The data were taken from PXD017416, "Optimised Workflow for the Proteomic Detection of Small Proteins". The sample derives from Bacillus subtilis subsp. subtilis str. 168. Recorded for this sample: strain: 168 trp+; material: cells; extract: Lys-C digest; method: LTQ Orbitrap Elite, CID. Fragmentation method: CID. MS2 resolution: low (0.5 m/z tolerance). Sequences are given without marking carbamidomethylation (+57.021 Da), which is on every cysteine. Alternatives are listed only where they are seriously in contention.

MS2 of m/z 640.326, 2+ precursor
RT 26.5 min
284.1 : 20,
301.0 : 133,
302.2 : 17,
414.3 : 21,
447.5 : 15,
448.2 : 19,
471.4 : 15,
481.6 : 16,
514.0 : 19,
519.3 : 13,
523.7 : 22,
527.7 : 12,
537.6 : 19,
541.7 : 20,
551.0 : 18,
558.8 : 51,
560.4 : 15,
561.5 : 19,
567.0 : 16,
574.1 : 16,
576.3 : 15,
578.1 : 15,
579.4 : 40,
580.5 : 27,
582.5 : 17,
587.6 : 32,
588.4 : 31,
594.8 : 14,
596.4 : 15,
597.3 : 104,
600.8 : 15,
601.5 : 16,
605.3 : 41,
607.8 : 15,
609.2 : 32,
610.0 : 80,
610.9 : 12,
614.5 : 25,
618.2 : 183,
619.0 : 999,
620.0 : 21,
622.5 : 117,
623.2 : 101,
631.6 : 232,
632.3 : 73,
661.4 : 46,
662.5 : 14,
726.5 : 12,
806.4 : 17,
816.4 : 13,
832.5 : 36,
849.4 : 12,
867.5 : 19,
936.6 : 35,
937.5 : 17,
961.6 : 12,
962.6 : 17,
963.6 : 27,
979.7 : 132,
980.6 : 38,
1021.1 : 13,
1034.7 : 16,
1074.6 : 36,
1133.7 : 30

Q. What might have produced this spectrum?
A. YHFK[+43.0058]TEQGVK (confidence 0.90)

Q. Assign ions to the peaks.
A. 301.0 -> b_2, 414.3 -> y_4-17, 619.0 -> b_4, 620.0 -> b_4 iso1, 631.6 -> precursor-18^2, 661.4 -> y_6, 662.5 -> y_6 iso1, 979.7 -> y_8, 980.6 -> y_8 iso1, 1133.7 -> b_9

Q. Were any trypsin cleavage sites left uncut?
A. None.

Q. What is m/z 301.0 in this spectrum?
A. m/z 301.0: b_2, the first 2 residues (YH), charge 1+.